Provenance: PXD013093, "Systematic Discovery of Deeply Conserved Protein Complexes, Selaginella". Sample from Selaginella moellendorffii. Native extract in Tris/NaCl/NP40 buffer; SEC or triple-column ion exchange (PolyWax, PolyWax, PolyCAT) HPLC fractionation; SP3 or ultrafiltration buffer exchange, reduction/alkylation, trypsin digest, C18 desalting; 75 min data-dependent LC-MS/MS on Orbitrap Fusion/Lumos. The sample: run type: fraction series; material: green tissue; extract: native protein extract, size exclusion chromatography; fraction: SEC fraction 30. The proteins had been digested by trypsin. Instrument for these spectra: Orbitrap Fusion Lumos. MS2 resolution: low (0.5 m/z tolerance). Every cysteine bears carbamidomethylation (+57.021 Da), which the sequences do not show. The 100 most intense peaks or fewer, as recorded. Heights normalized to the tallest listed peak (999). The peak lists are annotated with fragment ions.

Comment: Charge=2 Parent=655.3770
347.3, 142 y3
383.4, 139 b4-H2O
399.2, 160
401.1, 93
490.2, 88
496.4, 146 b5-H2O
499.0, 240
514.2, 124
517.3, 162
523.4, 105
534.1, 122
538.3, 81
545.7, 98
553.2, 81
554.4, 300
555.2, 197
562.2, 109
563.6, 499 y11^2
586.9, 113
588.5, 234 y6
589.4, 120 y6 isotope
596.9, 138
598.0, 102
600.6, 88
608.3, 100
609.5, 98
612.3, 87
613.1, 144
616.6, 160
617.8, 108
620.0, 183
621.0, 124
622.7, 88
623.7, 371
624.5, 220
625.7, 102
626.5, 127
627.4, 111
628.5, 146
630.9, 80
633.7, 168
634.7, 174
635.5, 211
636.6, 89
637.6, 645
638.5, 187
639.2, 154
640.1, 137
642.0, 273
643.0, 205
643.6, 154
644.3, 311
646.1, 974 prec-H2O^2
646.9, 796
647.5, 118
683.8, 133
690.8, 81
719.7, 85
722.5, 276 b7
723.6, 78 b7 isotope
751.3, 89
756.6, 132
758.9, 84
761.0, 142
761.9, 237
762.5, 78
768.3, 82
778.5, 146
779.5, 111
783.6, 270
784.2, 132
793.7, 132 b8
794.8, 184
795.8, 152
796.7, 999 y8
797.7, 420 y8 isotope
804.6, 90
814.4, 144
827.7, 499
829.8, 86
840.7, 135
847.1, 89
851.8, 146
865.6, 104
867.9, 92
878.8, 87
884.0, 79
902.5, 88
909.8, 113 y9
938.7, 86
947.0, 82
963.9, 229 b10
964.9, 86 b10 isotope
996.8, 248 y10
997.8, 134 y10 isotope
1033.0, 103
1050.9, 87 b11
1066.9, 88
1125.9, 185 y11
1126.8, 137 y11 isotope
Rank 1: AIESLHAAGISIK
Confidence: almost certain
Next best: none
PTMs: none
Calculated monoisotopic mass: 1308.7402 Da
Error: -0.5 ppm
Explained intensity: 30%
Cleavages seen: 8 of 12
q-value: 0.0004
Measured neutral mass: 1308.739 Da
Stretches of unproven order: A1-I2, H6-A7, G9-I10, I12-K13